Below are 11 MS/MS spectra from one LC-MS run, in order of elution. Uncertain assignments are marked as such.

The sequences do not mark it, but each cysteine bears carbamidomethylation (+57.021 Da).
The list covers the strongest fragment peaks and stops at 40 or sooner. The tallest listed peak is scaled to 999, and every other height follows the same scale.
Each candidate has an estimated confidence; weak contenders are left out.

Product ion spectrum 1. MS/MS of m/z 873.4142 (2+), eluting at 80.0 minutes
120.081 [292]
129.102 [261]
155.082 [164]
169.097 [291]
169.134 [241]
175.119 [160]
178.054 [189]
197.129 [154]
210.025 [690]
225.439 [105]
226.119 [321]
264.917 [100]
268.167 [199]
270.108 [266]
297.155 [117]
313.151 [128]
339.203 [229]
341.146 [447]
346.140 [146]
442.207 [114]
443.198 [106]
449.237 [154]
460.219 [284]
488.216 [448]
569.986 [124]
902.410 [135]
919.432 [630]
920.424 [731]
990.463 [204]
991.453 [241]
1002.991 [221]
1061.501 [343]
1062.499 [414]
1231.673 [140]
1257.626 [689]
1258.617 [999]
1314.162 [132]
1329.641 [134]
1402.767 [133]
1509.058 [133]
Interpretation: FDGPAPVAAPQN(+0.98)MNSTK [tentative]; FDGPAPVAAPQ(+0.98)NMNSTK [speculative]
The doubt is over which residue is modified.
Fragment assignments, taking the likeliest candidate: [(449.237, "y4"), (920.424, "y8"), (991.453, "y9"), (1062.499, "y10"), (1258.617, "y12"), (1329.641, "y13"), (488.216, "b5"), (129.102, "y1-H2O"), (902.410, "y8-H2O"), (460.219, "a5"), (226.119, "internal-GPA"), (268.167, "internal-APV"), (270.108, "internal-DGP"), (297.155, "internal-APQ"), (339.203, "internal-APVA"), (341.146, "internal-PQN(+0.98)"), (120.081, "imm F")]

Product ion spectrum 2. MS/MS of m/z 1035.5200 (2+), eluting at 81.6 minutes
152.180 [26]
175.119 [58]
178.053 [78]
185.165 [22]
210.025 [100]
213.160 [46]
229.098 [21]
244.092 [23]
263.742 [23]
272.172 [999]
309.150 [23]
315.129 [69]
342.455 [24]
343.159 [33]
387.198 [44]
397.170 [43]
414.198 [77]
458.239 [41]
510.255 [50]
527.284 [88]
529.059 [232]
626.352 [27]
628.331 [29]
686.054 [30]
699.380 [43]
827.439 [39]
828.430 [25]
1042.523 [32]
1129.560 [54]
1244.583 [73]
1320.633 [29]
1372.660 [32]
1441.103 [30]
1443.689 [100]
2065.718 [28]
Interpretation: IVANEVAQDSSGAGAAAVADPR isolated at M+1 [firm]
Fragment assignments: [(175.119, "y1"), (272.172, "y2"), (387.198, "y3"), (458.239, "y4"), (699.380, "y7"), (827.439, "y9"), (1042.523, "y12"), (1129.560, "y13"), (1244.583, "y14"), (1372.660, "y15"), (1443.689, "y16"), (213.160, "b2"), (527.284, "b5"), (626.352, "b6"), (510.255, "b5-NH3"), (185.165, "a2"), (244.092, "internal-NE"), (315.129, "internal-ANE"), (343.159, "internal-NEV"), (414.198, "internal-VANE")]

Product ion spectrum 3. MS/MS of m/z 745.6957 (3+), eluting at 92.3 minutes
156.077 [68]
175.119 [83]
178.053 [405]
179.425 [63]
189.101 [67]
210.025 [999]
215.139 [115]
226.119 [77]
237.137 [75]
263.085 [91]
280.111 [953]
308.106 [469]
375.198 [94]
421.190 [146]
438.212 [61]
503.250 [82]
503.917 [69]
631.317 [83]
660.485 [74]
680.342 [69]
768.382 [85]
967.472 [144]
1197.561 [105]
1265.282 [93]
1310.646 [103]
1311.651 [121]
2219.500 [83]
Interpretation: CFLTSSQVLTEAQHQQGGNK isolated at M+2 [good]
Fragment assignments: [(375.198, "y4"), (631.317, "y6"), (768.382, "y7"), (967.472, "y9"), (1197.561, "y11"), (1310.646, "y12"), (308.106, "b2"), (421.190, "b3"), (280.111, "a2"), (215.139, "internal-LT"), (1311.651, "y12 M+1")]

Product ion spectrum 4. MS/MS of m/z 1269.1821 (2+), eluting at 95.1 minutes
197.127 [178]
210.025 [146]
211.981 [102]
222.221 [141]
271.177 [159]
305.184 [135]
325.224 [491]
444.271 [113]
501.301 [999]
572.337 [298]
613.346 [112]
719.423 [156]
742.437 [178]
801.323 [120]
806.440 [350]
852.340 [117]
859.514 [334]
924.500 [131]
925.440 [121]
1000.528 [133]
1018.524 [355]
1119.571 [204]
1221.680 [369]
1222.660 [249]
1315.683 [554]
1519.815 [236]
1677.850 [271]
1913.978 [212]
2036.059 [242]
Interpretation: AAGVPVKHVSAGFPVTPDAYAPVGTK isolated at M+1 [good]
Fragment assignments: [(305.184, "y3"), (501.301, "y5"), (572.337, "y6"), (806.440, "y8"), (1018.524, "y10"), (1119.571, "y11"), (1315.683, "y13"), (1677.850, "y17"), (1913.978, "y19"), (859.514, "b9"), (1221.680, "b13"), (2036.059, "b21"), (1000.528, "y10-H2O"), (742.437, "b8-H2O"), (197.127, "internal-VP"), (325.224, "internal-PVK")]

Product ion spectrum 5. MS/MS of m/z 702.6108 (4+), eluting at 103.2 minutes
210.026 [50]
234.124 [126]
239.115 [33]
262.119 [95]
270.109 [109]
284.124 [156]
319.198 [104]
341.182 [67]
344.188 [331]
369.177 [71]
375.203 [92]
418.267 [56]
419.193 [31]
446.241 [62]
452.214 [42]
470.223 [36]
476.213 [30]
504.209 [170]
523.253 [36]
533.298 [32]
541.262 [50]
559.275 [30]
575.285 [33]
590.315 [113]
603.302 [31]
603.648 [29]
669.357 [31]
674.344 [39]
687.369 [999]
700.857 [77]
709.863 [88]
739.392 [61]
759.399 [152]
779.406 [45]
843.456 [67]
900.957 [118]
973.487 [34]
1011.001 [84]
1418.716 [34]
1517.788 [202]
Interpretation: NFLAVGHPVSTHSAVPADYGVPGDVTAK isolated at M+1 [firm]
Fragment assignments: [(319.198, "y3"), (418.267, "y4"), (533.298, "y5"), (590.315, "y6"), (687.369, "y7"), (344.188, "y7²⁺"), (843.456, "y9"), (262.119, "b2"), (375.203, "b3"), (446.241, "b4"), (739.392, "b7"), (674.344, "b13²⁺"), (1418.716, "b14"), (709.863, "b14²⁺"), (1517.788, "b15"), (759.399, "b15²⁺"), (900.957, "b18²⁺"), (1011.001, "b20²⁺"), (669.357, "y7-H2O"), (700.857, "b14-H2O²⁺"), (973.487, "b19-H2O²⁺"), (234.124, "a2"), (239.115, "internal-TH"), (270.109, "internal-PGD"), (284.124, "internal-PAD"), (369.177, "internal-VPGD"), (470.223, "internal-PGDVT"), (504.209, "internal-PADYG"), (541.262, "internal-PGDVTA")]

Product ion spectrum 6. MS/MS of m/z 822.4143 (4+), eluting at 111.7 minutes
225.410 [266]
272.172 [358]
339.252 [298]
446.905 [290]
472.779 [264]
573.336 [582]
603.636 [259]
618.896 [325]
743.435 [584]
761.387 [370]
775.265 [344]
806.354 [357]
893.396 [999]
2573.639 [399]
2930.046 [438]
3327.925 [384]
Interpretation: MRFDNAASPPPPPLEATGSATTSSSAAVSTLPR isolated at M+2 [tentative]
Fragment assignments: [(272.172, "y2"), (573.336, "y5"), (743.435, "y7"), (806.354, "b7"), (893.396, "b8")]

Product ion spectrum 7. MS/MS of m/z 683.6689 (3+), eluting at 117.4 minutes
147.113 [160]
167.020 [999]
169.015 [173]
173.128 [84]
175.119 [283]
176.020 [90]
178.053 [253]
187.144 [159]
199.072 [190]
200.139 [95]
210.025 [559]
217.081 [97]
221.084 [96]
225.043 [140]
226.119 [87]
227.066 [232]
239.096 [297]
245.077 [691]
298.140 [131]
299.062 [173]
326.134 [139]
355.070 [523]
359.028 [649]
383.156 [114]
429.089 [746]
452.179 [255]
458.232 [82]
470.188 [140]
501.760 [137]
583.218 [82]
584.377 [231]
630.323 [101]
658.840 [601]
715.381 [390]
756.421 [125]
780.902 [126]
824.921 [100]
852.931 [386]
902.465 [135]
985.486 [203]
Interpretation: EDVGSMLGSAVPFGRSPGER isolated at M+1 [good]
Fragment assignments: [(175.119, "y1"), (458.232, "y4"), (501.760, "y9²⁺"), (630.323, "y12²⁺"), (658.840, "y13²⁺"), (715.381, "y14²⁺"), (780.902, "y15²⁺"), (852.931, "y17²⁺"), (902.465, "y18²⁺"), (245.077, "b2"), (985.486, "y9-NH3"), (227.066, "b2-H2O"), (326.134, "b3-H2O"), (383.156, "b4-H2O"), (470.188, "b5-H2O"), (217.081, "a2")]

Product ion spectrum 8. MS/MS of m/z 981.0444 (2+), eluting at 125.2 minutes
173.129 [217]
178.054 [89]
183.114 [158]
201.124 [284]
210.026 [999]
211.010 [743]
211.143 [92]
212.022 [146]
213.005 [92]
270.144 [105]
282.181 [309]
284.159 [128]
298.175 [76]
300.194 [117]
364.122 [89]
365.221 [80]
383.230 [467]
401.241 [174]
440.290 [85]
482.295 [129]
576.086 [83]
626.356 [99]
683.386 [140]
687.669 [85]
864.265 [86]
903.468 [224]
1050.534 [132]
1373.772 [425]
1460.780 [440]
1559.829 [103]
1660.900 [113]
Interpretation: VTVTVSPLLFGYGHTLQK isolated at M+1 [good]
Fragment assignments: [(626.356, "y5"), (683.386, "y6"), (903.468, "y8"), (1050.534, "y9"), (1373.772, "y12"), (1460.780, "y13"), (1559.829, "y14"), (1660.900, "y15"), (201.124, "b2"), (300.194, "b3"), (401.241, "b4"), (183.114, "b2-H2O"), (282.181, "b3-H2O"), (383.230, "b4-H2O"), (482.295, "b5-H2O"), (173.129, "a2"), (211.143, "internal-PL"), (284.159, "internal-VSP"), (298.175, "internal-SPL")]

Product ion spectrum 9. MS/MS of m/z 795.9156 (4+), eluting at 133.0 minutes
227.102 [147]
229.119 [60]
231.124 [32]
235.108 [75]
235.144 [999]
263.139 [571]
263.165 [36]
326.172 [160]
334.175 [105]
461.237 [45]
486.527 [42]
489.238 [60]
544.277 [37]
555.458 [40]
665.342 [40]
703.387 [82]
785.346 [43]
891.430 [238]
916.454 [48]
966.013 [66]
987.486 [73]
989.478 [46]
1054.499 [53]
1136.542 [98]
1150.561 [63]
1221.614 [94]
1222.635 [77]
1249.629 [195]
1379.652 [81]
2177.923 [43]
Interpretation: VYAESPERGFLPESGPLTFIREPFQGVR isolated at M+2 [tentative]
Fragment assignments: [(703.387, "y6"), (263.139, "b2"), (334.175, "b3"), (989.478, "b9"), (1136.542, "b10"), (1249.629, "b11"), (235.144, "a2"), (227.102, "internal-PE"), (235.108, "internal-YA")]

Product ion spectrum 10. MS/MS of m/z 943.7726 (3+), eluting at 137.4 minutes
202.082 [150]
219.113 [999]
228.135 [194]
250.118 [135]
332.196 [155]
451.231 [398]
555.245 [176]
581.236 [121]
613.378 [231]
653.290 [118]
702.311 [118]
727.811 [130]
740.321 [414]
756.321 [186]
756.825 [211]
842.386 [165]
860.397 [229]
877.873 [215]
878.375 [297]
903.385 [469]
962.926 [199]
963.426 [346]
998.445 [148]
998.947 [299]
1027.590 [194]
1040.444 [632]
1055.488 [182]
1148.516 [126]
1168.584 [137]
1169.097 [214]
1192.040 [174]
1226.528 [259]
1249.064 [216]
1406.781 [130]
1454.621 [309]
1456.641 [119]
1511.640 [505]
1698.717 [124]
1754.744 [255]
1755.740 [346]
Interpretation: FAINSGELAGLGWGPMWHYSSDFER isolated at M+2 [good]
Fragment assignments: [(451.231, "y3"), (653.290, "y5"), (740.321, "y6"), (903.385, "y7"), (1040.444, "y8"), (1226.528, "y9"), (1454.621, "y11"), (727.811, "y11²⁺"), (1511.640, "y12"), (756.321, "y12²⁺"), (1754.744, "y14"), (877.873, "y14²⁺"), (962.926, "y16²⁺"), (998.445, "y17²⁺"), (219.113, "b2"), (332.196, "b3"), (702.311, "b7-NH3"), (202.082, "internal-NS"), (228.135, "internal-IN"), (756.825, "y12²⁺ M+1"), (878.375, "y14²⁺ M+1"), (963.426, "y16²⁺ M+1"), (998.947, "y17²⁺ M+1"), (1755.740, "y14 M+1")]

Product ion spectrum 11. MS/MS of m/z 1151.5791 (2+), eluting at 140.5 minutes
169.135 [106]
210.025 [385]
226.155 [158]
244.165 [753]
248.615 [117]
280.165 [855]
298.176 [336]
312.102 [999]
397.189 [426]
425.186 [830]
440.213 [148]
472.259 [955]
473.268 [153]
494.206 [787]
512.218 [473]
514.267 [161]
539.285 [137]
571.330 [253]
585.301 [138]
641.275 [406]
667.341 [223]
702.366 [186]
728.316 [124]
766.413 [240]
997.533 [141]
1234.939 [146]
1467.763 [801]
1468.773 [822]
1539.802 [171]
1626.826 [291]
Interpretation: CAPLSFSAPVNEVQVMVPMPK isolated at M+1 [fair]; CAPLSFSAPVN(+0.98)EVQVMVPMPK [speculative]
The 1 Da shift has two readings: isotope or deamidation.
Fragment assignments, taking the likeliest candidate: [(244.165, "y2"), (472.259, "y4"), (571.330, "y5"), (702.366, "y6"), (1467.763, "y13"), (226.155, "y2-H2O"), (280.165, "internal-PLS-H2O"), (298.176, "internal-PLS"), (440.213, "internal-PVNE"), (539.285, "internal-PVNEV"), (667.341, "internal-PVNEVQ"), (1468.773, "y13 M+1")]

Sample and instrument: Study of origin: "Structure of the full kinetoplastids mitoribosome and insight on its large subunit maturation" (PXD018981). The study's record names Leishmania tarentolae and Trypanosoma cruzi cruzi. For digestion, trypsin was used. Instrument: Q Exactive, HCD.